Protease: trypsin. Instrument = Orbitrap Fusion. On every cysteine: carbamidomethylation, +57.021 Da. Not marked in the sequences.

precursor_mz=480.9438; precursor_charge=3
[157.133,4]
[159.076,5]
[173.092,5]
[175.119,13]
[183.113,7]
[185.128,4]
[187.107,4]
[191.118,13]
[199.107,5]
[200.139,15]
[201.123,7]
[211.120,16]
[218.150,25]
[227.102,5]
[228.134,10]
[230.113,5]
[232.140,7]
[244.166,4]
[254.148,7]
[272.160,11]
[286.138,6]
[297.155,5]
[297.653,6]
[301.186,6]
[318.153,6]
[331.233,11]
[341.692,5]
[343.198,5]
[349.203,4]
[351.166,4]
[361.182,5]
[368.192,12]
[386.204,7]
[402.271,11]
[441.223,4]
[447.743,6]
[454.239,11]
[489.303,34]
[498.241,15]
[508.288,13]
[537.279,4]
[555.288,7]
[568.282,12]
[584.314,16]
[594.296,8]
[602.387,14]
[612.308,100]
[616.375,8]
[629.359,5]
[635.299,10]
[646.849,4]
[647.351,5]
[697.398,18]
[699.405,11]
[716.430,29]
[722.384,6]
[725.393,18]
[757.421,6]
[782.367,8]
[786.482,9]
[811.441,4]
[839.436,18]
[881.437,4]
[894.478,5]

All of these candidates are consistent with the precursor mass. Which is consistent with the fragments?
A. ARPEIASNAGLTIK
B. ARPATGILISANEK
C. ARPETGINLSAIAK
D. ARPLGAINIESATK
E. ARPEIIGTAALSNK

Option: C; peptide: ARPETGINLSAIAK.

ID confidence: almost certain, 99%
Explained peaks:
mz,ion
157.133,int(AI-CO)
159.076,int(TG)
185.128,int(AI)
199.107,int(PE-CO)
200.139,y2-H2O
201.123,y2-NH3
211.120,b2-NH3
218.150,y2
227.102,int(PE)
228.134,int(IN)
254.148,int(TGI-H2O)
272.160,int(TGI)
297.653,b6-H2O^2
331.233,y3
343.198,int(SAIA)
386.204,int(TGIN)
402.271,y4
454.239,b4
489.303,y5
537.279,b5-H2O
555.288,b5
584.314,a6
594.296,b6-H2O
602.387,y6
612.308,b6
697.398,a7
699.405,y7-NH3
716.430,y7
725.393,b7
811.441,a8
839.436,b8
Apparently also in the isolation window: AFGDNTDGMEVFHHEGR [z=4] - y1 175.119, y2 232.140, y3 361.182, y4 498.241, y5 635.299, y6 782.367, y7 881.437